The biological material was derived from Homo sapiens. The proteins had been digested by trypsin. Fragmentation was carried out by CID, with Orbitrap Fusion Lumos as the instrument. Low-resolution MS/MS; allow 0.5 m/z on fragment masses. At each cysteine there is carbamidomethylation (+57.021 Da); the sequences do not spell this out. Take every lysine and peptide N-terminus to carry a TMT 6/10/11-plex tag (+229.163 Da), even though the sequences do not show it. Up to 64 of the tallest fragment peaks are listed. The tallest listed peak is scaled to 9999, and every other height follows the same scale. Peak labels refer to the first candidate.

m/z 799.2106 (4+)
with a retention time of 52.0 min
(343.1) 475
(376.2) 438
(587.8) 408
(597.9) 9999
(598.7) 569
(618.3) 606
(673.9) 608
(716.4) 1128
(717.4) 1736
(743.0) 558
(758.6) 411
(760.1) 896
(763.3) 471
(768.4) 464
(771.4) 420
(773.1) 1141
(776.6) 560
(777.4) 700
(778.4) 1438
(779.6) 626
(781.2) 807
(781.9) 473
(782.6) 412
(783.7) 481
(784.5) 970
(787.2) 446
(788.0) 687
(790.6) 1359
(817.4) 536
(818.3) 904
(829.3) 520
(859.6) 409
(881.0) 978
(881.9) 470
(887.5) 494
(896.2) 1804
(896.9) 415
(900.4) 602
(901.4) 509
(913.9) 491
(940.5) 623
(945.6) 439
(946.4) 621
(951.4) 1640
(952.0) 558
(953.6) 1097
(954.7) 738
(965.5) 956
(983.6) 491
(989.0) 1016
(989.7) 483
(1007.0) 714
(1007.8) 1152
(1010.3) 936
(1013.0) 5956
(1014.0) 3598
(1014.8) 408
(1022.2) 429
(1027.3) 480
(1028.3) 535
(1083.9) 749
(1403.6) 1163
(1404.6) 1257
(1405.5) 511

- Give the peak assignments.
  y1: 376.2
y3: 618.3
y10^2+: 717.4
y11^2+: 896.2
y11^3+: 597.9
y12^2+: 953.6
y13^2+: 1010.3
y14^2+: 1083.9
y21^3+: 951.4
b1: 343.1
b5: 716.4
b11: 1403.6
b12^2+: 881.0
b11 M+1: 1404.6

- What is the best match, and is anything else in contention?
  INAGMLAQFIDKPVCFVGRLEK, 0.99

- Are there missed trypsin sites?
  Missed after R19; count 1.

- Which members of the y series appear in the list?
  y1, y3, y10, y11, y12, y13, y14 and y21.